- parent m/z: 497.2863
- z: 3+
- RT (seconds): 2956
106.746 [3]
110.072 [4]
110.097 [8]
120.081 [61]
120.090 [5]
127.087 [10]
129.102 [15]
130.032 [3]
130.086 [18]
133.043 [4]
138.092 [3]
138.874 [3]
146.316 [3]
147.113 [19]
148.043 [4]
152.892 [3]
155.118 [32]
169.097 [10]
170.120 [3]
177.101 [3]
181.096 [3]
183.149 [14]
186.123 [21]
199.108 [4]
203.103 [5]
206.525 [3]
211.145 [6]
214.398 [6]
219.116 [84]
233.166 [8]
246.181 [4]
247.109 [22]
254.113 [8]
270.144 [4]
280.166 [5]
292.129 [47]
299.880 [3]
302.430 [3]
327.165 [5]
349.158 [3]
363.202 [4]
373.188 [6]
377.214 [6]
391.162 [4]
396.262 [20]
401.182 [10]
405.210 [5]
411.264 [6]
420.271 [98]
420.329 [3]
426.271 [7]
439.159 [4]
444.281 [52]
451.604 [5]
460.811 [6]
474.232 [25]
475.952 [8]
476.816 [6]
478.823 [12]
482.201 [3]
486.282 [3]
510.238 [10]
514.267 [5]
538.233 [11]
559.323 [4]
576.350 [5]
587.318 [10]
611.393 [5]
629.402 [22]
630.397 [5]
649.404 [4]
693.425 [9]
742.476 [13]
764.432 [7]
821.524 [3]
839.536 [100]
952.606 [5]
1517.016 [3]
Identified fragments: y7 = 839.54, y7^2+ = 420.27, a2 = 219.12, F immonium = 120.08, y4 = 444.28, int(SGF) = 292.13, b5-CH4SO = 474.23, y5 = 629.40, b2 = 247.11, int(PLK[Carbamidomethyl]) = 396.26, y1 = 147.11, y1-NH3 = 130.09, y1-H2O = 129.10, int(IP-CO) = 183.15, y6 = 742.48, b5 = 538.23, a5 = 510.24, b6-CH4SO = 587.32, int(PLK[Carbamidomethyl]PTV) = 693.43, parent-CH4SO^3+ = 475.95, y4-H2O = 426.27, y8^2+ = 476.82, int(IP) = 211.15, y7-H2O^2+ = 411.26, int(SGFI) = 405.21, y5-H2O = 611.39, b4-CH4SO = 327.17, y8 = 952.61, int(PT) = 199.11, b3-CH4SO = 270.14, b4 = 391.16, y2 = 246.18, y7-H2O = 821.52, int(PT-H2O) = 181.10
Suggested sequence: M[Oxidation]VSGFIPLK[Carbamidomethyl]PTVK, probability 90%
Formula: C69H116N16O18S | Calculated monoisotopic mass: 1488.8374 Da | Precursor error: -0.2 ppm | Share of listed intensity explained: 74% | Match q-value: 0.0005 | Neutral mass: 1488.837 Da | Residues whose order the peaks leave open: M1-V2, S3-G4, P10-T11

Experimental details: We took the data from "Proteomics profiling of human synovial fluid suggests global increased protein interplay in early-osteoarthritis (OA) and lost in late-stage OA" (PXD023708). The specimen is from Homo sapiens. Experimental condition: material: synovial fluid; clinical group: knee osteoarthritis. Digestion enzyme: trypsin. The fragmentation method was HCD, and the measurements were made on Q Exactive HF-X.